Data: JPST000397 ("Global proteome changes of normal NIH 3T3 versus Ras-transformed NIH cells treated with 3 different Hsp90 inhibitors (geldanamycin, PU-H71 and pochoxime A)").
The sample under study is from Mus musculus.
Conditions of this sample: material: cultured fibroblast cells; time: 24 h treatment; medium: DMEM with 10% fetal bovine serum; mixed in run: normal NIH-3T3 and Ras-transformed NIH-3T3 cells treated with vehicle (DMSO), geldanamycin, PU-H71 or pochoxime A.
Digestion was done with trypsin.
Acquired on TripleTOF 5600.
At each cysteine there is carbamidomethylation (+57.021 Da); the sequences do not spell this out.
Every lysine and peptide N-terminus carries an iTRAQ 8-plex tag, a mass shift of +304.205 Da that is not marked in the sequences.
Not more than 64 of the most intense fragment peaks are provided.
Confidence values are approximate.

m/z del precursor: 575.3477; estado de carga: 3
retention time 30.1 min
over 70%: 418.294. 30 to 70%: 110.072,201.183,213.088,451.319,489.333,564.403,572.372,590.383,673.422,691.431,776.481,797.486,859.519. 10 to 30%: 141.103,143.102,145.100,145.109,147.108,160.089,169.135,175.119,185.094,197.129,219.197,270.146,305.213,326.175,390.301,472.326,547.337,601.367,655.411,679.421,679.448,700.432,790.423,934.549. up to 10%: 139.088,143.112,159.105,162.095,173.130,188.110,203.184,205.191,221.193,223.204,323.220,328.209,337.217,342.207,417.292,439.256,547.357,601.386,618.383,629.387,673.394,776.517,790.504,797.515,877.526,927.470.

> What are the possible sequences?
1. LATTVSAPDLK (confident)

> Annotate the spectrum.
185.094 int. PD-CO | 213.088 int. PD | 305.213 tag ion | 390.301 a1 | 418.294 b1 | 451.319 y1 | 489.333 b2 | 564.403 y2 | 572.372 b3-H2O | 590.383 b3 | 673.422 b4-H2O | 679.421 y3 | 691.431 b4 | 776.481 y4 | 790.504 b5 | 859.519 b6-H2O | 877.526 b6 | 934.549 y6

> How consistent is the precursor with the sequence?
The computed m/z is 575.3520; the error is therefore -7.4 ppm.

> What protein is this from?
Microtubule-associated protein 4 (Map4, P27546), residues 896 to 906.

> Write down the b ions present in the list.
b1, b2, b3, b4, b5 and b6.